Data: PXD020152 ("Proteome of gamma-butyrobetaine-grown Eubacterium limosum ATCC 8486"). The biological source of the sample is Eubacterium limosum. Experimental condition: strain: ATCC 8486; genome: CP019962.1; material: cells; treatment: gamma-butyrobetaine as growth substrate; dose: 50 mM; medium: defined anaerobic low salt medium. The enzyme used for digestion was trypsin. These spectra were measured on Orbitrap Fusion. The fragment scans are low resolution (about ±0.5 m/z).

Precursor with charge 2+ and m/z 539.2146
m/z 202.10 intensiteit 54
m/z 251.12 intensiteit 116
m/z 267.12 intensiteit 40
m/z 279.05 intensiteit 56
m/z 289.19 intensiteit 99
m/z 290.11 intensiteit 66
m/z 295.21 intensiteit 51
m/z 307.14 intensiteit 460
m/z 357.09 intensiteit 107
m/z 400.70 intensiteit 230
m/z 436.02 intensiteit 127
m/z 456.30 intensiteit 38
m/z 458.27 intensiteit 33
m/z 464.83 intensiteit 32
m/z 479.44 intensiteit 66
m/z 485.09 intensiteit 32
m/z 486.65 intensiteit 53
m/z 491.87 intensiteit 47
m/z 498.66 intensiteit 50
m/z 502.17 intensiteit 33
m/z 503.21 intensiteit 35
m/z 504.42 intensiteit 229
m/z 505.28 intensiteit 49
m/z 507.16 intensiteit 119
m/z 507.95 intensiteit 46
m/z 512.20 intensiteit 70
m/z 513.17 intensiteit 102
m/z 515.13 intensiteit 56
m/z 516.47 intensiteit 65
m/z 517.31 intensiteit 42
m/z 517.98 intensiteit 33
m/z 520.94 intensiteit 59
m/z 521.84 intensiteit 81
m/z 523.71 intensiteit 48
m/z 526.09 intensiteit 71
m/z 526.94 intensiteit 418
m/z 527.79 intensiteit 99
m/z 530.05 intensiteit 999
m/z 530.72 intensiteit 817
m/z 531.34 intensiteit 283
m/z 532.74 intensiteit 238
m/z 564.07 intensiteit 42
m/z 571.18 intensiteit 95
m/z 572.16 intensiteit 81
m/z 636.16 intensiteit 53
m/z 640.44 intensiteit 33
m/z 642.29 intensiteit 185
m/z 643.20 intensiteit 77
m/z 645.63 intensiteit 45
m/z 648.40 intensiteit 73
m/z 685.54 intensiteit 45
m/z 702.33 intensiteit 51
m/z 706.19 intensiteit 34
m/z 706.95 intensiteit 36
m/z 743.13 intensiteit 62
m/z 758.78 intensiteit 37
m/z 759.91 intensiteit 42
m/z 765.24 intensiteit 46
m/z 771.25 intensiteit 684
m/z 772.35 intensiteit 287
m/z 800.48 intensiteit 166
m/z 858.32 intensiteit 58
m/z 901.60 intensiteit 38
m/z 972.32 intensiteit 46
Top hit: MYFEAESNS
Reliability: confident, 99%
Mods: none; Formula: C46H64N10O18S; Calculated mass: 1076.4121 Da; Bonds covered: 7 of 8; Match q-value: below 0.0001; Measured neutral mass: 1076.415 Da
Ions assigned:
202.10 → y2-H2O
267.12 → a2
295.21 → b2
307.14 → y3
436.02 → y4
507.16 → y5
530.05 → prec-H2O^2
571.18 → b4
636.16 → y6
642.29 → b5
643.20 → b5 M+1
765.24 → y7-H2O
771.25 → b6
772.35 → b6 M+1
858.32 → b7
972.32 → b8